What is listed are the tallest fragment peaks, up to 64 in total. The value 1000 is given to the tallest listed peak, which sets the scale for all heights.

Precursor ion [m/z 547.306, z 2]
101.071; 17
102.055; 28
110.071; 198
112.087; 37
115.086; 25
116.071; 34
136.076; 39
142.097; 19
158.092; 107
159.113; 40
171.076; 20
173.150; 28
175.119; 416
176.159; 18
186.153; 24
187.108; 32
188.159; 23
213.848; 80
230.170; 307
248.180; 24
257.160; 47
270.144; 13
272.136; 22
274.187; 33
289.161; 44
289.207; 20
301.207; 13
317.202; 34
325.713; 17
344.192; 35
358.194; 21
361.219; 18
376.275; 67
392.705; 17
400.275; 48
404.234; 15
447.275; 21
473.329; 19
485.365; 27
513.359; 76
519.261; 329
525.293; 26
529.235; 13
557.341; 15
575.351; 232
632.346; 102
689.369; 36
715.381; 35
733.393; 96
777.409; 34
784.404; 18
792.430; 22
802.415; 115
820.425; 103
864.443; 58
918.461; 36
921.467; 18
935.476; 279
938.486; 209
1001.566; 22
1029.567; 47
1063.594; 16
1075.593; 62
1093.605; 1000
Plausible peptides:
- (tmt)-SSDITSVR (secure)
Share of listed intensity explained: 62% | Bond coverage: 7 of 7 | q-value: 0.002 | Source protein: Acyl-CoA-binding domain-containing protein 5 (ACBD5, Q5T8D3) | Residues: 156-163 | Measured neutral mass: 1092.597 Da
Marked peaks:
  112.087 imm. R-NH3
  158.092 y1-NH3
  175.119 y1
  230.170 tag ion
  257.160 y2-NH3
  274.187 y2
  289.207 a1
  317.202 b1
  344.192 y3-NH3
  361.219 y3
  404.234 b2
  519.261 b3
  557.341 y5-H2O
  575.351 y5
  632.346 b4
  715.381 b5-H2O
  733.393 b5
  777.409 y7
  792.430 a6
  802.415 b6-H2O
  820.425 b6
  1093.605 precursor

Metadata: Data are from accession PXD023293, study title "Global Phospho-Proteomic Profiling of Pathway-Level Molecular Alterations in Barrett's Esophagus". Derived from Homo sapiens. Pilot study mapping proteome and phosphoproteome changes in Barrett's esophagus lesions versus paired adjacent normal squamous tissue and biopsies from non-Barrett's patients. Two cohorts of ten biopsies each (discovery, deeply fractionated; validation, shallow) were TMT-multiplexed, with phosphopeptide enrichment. Sample conditions: material: esophageal biopsy; multiplexed: Barrett's esophagus, paired adjacent normal and non-Barrett's control biopsies. Digestion protease: trypsin. Spectrometer: Q Exactive HF-X. Where isotope peaks gave a fragment's charge, it was converted to its singly charged m/z.